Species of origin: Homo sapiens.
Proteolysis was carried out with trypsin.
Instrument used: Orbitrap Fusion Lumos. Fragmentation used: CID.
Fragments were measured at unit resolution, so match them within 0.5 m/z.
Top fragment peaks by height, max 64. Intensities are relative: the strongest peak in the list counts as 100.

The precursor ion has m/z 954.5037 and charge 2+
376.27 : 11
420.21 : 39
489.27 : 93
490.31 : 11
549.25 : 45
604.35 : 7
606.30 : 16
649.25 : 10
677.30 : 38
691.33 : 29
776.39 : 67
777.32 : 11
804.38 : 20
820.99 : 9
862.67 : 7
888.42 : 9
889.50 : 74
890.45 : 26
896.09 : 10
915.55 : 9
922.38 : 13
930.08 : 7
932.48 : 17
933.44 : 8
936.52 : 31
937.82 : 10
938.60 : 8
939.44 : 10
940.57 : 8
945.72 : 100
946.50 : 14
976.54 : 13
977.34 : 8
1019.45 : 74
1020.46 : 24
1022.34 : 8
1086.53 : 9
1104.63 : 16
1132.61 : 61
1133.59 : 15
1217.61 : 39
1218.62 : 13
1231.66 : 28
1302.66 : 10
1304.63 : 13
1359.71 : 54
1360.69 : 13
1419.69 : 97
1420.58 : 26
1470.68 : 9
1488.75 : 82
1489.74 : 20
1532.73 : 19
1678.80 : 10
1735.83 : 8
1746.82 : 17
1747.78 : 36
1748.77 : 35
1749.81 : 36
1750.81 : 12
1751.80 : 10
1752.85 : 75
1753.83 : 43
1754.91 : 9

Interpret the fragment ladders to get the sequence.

The uncharged mass of the precursor at m/z 954.5037 (2+) is 1906.993 Da.

y ions read from the C-terminal end; the starting point is water plus a proton (19.018):
y? 376.27: +357.25 = a stretch that the mass alone does not identify
y? 489.27: +113.00 = L/I
y? 604.35: +115.08 = D
y? 691.33: +86.98 = S
y? 804.38: +113.05 = L/I
y? 932.48: +128.10 = Q
y? 1019.45: +86.97 = S
y? 1132.61: +113.16 = L/I
y? 1231.66: +99.05 = V
y? 1302.66: +71.00 = A
y? 1359.71: +57.05 = G
y? 1488.75: +129.04 = E
Mass difference, last y ion to MH+: 419.25 = D with the terminal +304.21

Take a proton (1.007) as the start and read the b series from the N-terminus:
b1 420.21: +419.20 = D with the terminal +304.21
b2 549.25: +129.04 = E
b3 606.30: +57.05 = G
b4 677.30: +71.00 = A
b5 776.39: +99.09 = V
b6 889.50: +113.11 = L/I
b7 976.54: +87.04 = S
b8 1104.63: +128.09 = Q
b9 1217.61: +112.98 = L/I
b10 1304.63: +87.02 = S
b11 1419.69: +115.06 = D
b12 1532.73: +113.04 = L/I
From the last b ion up to MH+ less water: 357.26 = a stretch that the mass alone does not identify

From these steps alone: [+304.2071]-DEGAVLSQLSDL[gap 357.25]. Any L could be I.

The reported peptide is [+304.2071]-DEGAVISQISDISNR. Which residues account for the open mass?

The gap of 357.25 is SNR, calculated 357.176.
Calculated mass 1906.992 Da; observed 1906.993 Da.

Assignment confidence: very high, 99%
Identified fragments: 376.27: y3, 489.27: y4, 604.35: y5, 691.33: y6, 804.38: y7, 932.48: y8, 1019.45: y9, 1132.61: y10, 1231.66: y11, 1302.66: y12, 1359.71: y13, 1488.75: y14, 420.21: b1, 549.25: b2, 606.30: b3, 677.30: b4, 776.39: b5, 889.50: b6, 976.54: b7, 1104.63: b8, 1217.61: b9, 1304.63: b10, 1419.69: b11, 1532.73: b12, 1470.68: y14-H2O, 1086.53: b8-H2O, 649.25: a4, 945.72: precursor-H2O^2, 490.31: y4 M+1, 777.32: b5 M+1, 890.45: b6 M+1, 933.44: y8 M+1, 1020.46: y9 M+1, 1133.59: y10 M+1, 1218.62: b9 M+1, 1360.69: y13 M+1, 1420.58: b11 M+1, 1489.74: y14 M+1